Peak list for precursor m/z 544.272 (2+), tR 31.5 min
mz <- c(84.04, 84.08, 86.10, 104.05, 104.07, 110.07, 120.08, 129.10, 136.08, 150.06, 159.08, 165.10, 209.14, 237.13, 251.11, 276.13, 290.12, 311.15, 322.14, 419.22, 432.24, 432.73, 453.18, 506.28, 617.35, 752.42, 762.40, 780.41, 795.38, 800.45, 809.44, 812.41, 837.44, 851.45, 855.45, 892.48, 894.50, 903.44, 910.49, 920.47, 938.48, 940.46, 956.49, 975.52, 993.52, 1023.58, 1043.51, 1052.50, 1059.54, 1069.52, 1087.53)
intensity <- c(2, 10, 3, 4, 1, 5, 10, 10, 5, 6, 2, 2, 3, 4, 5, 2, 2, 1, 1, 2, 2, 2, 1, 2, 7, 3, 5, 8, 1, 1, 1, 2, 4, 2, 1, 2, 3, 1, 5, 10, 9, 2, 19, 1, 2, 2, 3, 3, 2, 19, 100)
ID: FQRGKYGTM
Confidence: secure, 99%
Alternatives: none
Modifications: none | Elemental formula: C48H74N14O13S | Explained intensity: 69% | Bonds covered: 7 of 8 | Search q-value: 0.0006 | Source protein: GTPase IMAP family member 5 (GIMAP5, Q96F15) | Protein positions: 4-12 | Species: Homo sapiens | Order not shown by the fragments: G4-K5
Peak labels:
immonium Q-NH3	84.04
immonium K-NH3	84.08
immonium M	104.05
immonium F	120.08
immonium Y	136.08
y1	150.06
y2	251.11
b2	276.13
y3-H2O	290.12
int. YGT	322.14
b7^2	419.22
b3	432.24
y4-H2O	453.18
b5	617.35
a6	752.42
b6-H2O	762.40
b6	780.41
y7-NH3	795.38
a7	809.44
y7	812.41
b7	837.44
a8	910.49
b8-H2O	920.47
b8	938.48
y8	940.46
p	1087.53

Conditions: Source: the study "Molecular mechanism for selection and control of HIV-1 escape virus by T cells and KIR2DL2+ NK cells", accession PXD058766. Organisms in this study: Homo sapiens and Human immunodeficiency virus 1. Conditions of this sample: strain: CD4.221-C*12:02; material: B lymphoblastoid cells; treatment: HIV-1 NL4-3 PolV472A infection; genotype: virus Pol V472A mutant; time: 3 days post infection; extract: HLA class I peptides (W6/32 immunoprecipitation); fraction: odd fraction pool. Take into account that no protease digestion was applied to these peptides. The instrument used was Q Exactive HF.